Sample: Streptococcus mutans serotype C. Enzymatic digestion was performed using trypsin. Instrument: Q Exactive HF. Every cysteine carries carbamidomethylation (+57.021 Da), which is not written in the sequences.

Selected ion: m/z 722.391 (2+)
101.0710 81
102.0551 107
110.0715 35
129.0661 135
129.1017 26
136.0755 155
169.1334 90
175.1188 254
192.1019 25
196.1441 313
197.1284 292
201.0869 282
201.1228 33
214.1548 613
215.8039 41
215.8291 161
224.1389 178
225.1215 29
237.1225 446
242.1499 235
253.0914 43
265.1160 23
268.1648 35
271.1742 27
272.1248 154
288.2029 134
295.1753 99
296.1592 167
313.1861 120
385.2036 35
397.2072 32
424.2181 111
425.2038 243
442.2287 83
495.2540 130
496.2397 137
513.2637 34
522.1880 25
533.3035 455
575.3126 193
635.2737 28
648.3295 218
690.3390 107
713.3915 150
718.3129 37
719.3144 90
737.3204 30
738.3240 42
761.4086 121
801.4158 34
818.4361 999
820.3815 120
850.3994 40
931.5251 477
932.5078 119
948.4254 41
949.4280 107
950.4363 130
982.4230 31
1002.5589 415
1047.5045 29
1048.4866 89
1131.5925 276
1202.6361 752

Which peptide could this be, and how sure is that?
QIAEAIGIDSATVR (very high)

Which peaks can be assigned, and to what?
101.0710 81 a1
102.0551 107 imm(E)
110.0715 35 n/a
129.0661 135 n/a
129.1017 26 n/a
136.0755 155 n/a
169.1334 90 n/a
175.1188 254 y1
192.1019 25 n/a
196.1441 313 n/a
197.1284 292 n/a
201.0869 282 internal AE
201.1228 33 internal TV
214.1548 613 a2
215.8039 41 n/a
215.8291 161 n/a
224.1389 178 b2-H2O
225.1215 29 b2-NH3
237.1225 446 n/a
242.1499 235 b2
253.0914 43 n/a
265.1160 23 n/a
268.1648 35 n/a
271.1742 27 n/a
272.1248 154 internal AEA
288.2029 134 n/a
295.1753 99 b3-H2O
296.1592 167 b3-NH3
313.1861 120 b3
385.2036 35 n/a
397.2072 32 n/a
424.2181 111 b4-H2O
425.2038 243 b4-NH3
442.2287 83 b4
495.2540 130 b5-H2O
496.2397 137 b5-NH3
513.2637 34 b5
522.1880 25 n/a
533.3035 455 y5
575.3126 193 n/a
635.2737 28 n/a
648.3295 218 y6
690.3390 107 n/a
713.3915 150 precursor-H2O^2
718.3129 37 n/a
719.3144 90 n/a
737.3204 30 n/a
738.3240 42 n/a
761.4086 121 y7
801.4158 34 y8-NH3
818.4361 999 y8
820.3815 120 n/a
850.3994 40 n/a
931.5251 477 y9
932.5078 119 n/a
948.4254 41 n/a
949.4280 107 n/a
950.4363 130 n/a
982.4230 31 n/a
1002.5589 415 y10
1047.5045 29 n/a
1048.4866 89 n/a
1131.5925 276 y11
1202.6361 752 y12

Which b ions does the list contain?
b2, b3, b4 and b5.

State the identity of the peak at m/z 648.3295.
Assignment for m/z 648.3295: y6, i.e. the last 6 residues (DSATVR), charge 1+.